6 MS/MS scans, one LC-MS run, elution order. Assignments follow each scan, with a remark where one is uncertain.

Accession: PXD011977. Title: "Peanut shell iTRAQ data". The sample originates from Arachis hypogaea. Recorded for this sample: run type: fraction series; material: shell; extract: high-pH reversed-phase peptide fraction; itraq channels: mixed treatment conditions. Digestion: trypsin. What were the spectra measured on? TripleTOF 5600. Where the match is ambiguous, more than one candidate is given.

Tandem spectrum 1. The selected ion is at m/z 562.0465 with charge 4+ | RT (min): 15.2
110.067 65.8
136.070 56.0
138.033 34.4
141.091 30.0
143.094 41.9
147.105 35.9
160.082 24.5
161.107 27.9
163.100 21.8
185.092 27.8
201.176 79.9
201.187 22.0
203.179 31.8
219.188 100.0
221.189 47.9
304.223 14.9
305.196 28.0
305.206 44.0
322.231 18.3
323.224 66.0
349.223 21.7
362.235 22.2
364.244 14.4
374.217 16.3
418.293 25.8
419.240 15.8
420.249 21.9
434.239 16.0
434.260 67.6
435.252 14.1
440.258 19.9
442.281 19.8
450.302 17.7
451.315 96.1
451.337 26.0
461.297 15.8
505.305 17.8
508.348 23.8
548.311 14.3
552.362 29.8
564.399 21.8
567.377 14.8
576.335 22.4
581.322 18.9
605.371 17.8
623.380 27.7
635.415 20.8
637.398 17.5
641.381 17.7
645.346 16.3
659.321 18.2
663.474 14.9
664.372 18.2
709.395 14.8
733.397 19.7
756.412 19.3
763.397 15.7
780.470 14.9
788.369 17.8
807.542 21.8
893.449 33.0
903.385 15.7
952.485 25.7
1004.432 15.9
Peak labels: none made
Proposed peptide: not identified
Precursor neutral mass: 2244.157 Da

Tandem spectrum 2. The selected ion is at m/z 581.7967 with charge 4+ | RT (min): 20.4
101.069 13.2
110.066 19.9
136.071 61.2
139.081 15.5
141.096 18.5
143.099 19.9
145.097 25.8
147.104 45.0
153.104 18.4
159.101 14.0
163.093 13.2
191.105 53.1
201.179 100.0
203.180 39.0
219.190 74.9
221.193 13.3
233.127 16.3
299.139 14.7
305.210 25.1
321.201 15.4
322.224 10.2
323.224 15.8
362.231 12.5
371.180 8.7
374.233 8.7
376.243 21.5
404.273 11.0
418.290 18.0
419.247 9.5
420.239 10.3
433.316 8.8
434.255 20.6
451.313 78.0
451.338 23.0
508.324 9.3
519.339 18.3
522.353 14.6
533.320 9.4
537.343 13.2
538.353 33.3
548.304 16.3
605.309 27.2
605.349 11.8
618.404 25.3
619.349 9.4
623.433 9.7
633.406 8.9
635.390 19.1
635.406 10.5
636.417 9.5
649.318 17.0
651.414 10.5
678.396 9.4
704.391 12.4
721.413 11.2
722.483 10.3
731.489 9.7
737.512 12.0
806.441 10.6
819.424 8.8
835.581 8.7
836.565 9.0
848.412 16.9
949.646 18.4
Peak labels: cleaved tag 305.210, b1 362.231, y1 451.313, b3 548.304, b4 605.309, y3-18 635.406, b5 704.391, b6 819.424
Proposed peptide: [iTRAQ8plex]-GADGVDANGNSFDFTTK[iTRAQ8plex] [weak, 60%]
Precursor neutral mass: 2323.158 Da

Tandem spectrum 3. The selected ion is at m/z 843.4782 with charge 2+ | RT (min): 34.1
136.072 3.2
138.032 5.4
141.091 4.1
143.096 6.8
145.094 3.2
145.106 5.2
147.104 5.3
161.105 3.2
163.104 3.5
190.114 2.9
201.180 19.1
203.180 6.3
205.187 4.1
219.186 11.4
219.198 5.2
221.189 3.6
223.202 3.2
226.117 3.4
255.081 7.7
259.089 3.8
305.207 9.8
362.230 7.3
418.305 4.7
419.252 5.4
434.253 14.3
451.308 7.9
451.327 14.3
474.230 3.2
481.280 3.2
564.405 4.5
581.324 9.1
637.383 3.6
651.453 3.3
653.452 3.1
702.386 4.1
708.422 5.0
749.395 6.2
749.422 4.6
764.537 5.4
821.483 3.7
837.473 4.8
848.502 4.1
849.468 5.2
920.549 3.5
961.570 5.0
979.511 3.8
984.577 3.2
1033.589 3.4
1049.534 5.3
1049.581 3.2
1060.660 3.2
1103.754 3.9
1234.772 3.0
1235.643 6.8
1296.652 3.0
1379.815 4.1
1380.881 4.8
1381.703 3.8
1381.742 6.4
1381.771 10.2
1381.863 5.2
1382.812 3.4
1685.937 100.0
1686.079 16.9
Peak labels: b1 362.230, b2 419.252, y1 451.327, b4 702.386, y3 708.422, y4 837.473, b5 849.468, b7 1049.534
Proposed peptide: [iTRAQ8plex]-GGPWFEAWK[iTRAQ8plex] [strong, 90%]
Theoretical neutral mass: 1684.9187 Da; Matched intensity: 11%; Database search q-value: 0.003; Precursor neutral mass: 1684.942 Da

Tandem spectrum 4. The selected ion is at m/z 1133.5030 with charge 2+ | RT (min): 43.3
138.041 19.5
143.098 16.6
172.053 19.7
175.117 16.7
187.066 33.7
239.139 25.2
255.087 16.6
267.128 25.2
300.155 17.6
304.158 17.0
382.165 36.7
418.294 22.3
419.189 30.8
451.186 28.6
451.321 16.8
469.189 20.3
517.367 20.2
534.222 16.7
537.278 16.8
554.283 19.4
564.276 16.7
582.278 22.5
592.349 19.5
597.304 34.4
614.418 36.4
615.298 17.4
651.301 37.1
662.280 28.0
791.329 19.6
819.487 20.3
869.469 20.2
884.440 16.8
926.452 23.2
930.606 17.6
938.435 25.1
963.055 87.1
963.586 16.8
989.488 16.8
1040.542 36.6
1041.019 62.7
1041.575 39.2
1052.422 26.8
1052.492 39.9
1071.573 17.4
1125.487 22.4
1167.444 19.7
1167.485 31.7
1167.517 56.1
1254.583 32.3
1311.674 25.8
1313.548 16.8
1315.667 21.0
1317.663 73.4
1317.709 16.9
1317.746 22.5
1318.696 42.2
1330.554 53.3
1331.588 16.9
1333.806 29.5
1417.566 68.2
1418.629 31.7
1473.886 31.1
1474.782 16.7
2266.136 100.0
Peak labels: none made
Proposed peptide: no peptide assigned
Precursor neutral mass: 2264.991 Da

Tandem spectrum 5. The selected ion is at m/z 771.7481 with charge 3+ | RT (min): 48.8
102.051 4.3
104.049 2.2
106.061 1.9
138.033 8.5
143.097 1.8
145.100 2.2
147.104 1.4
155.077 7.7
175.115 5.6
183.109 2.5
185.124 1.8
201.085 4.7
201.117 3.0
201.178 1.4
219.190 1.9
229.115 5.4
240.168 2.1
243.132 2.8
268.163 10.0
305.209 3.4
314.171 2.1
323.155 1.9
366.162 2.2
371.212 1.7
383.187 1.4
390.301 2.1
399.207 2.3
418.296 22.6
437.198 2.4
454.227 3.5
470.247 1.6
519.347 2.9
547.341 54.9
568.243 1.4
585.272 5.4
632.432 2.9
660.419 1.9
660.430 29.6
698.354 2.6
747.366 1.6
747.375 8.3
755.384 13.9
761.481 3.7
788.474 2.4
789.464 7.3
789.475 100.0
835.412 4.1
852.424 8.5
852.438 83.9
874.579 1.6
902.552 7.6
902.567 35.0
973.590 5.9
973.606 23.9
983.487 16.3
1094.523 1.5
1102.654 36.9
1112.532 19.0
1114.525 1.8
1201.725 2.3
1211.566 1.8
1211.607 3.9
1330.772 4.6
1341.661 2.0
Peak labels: none made
Proposed peptide: not identified
Precursor neutral mass: 2312.222 Da

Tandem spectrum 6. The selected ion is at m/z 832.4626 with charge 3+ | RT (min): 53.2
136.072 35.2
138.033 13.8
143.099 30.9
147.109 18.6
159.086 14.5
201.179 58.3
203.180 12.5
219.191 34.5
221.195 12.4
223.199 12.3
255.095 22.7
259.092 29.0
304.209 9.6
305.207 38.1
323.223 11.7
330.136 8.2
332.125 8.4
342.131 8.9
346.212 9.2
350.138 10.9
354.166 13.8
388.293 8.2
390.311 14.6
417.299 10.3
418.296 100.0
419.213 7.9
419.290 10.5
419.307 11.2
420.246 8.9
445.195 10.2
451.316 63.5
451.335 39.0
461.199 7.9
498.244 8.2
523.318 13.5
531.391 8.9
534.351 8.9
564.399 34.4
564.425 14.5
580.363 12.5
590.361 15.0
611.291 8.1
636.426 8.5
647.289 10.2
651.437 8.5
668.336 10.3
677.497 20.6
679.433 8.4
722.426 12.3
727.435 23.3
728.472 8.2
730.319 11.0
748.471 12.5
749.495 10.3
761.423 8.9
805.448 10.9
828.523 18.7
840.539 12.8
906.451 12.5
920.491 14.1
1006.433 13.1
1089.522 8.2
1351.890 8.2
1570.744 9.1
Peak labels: b1 418.296, y1 451.316, y2 564.399, y4 840.539
Proposed peptide: [iTRAQ8plex]-IPWSFETEETMYLLK[iTRAQ8plex] [moderate, 75%]
Precursor neutral mass: 2494.366 Da